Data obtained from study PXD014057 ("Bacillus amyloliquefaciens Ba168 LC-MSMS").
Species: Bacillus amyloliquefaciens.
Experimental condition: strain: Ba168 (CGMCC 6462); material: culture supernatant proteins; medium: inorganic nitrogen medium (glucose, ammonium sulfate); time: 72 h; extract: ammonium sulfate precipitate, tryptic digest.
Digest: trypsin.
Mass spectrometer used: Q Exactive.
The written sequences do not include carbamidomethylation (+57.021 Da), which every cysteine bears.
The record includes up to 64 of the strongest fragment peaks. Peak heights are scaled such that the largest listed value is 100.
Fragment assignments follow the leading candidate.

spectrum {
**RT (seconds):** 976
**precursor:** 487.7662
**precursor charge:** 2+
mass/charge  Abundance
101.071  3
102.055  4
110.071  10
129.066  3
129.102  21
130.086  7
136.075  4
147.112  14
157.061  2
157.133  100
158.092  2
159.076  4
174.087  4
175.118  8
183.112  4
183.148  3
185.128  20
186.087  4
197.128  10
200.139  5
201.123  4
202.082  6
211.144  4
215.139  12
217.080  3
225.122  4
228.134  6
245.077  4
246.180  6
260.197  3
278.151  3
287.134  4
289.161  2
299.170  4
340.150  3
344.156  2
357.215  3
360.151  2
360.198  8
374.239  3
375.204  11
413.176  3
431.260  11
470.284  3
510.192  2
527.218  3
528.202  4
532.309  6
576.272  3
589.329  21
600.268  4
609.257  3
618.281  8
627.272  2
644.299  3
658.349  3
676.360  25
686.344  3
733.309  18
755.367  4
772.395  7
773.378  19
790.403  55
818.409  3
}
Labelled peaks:
  147.112 y1+
  246.180 y2+
  374.239 y3+
  431.260 y4+
  532.309 y5+
  589.329 y6+
  676.360 y7+
  790.403 y8+
  185.128 b2+
  299.170 b3+
  129.102 y1-H2O+
  130.086 y1-NH3+
  357.215 y3-NH3+
  658.349 y7-H2O+
  772.395 y8-H2O+
  773.378 y8-NH3+
  157.133 a2+
  158.092 internal-GQ-CO
  159.076 internal-GT
  174.087 internal-NS-CO
  186.087 internal-GQ
  200.139 internal-IN-CO
  202.082 internal-NS
  228.134 internal-IN
  287.134 internal-TGQ
  344.156 internal-GTGQ
  360.151 internal-NSGT
  101.071 imm(Q)
Top hit: AINSGTGQVK
Probability correct: 0.99
Close rivals: none in contention
Mods: none | Formula: C40H71N13O15 | Calculated mass: 973.5193 Da | Error: -1.4 ppm | Backbone bonds with an ion: 8 of 9 | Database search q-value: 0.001 | Measured neutral mass: 973.518 Da | Termini: one end was not made by the enzyme | Residues the ladder does not order: A1-I2